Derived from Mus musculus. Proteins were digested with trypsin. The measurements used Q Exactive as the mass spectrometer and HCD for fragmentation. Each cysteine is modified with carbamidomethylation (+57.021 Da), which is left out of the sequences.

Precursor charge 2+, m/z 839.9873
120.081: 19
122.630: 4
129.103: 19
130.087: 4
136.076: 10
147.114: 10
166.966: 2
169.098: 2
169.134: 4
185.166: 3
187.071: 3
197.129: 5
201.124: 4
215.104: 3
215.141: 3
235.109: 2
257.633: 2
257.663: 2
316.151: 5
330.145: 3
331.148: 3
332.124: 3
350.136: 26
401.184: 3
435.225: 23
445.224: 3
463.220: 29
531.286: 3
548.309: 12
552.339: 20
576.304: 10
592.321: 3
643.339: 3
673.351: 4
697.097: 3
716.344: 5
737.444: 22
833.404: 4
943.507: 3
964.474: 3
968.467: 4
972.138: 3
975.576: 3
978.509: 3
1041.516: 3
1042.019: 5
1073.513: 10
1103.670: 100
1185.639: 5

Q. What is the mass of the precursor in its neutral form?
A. Neutral mass = 2 × (m/z − 1.00728) = 1677.960 Da.

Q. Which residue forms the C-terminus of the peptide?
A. K, that is, lysine.

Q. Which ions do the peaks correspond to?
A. 147.114 = y1 +K | 737.444 = y6 | 1103.670 = y10 | 552.339 = y10^2 | 235.109 = b2 +FS | 350.136 = b3 +D | 463.220 = b4 +L | 576.304 = b5 +I | 129.103 = y1-H2O | 130.087 = y1-NH3 | 332.124 = b3-H2O | 435.225 = a4 | 548.309 = a5 | 169.134 = VP-CO internal | 197.129 = VP internal | 201.124 = VT internal | 316.151 = SDL internal | 120.081 = imm F

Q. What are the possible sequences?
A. FSDLIPIGVPHRVTK [very high]

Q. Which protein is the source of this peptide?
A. Cytochrome P450 2B10 (Cyp2b10, P12791), residues 359 to 373.

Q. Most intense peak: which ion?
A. It is y10 at m/z 1103.670: the last 10 residues (PIGVPHRVTK), charge 1+.

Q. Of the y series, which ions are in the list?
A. y1, y6 and y10.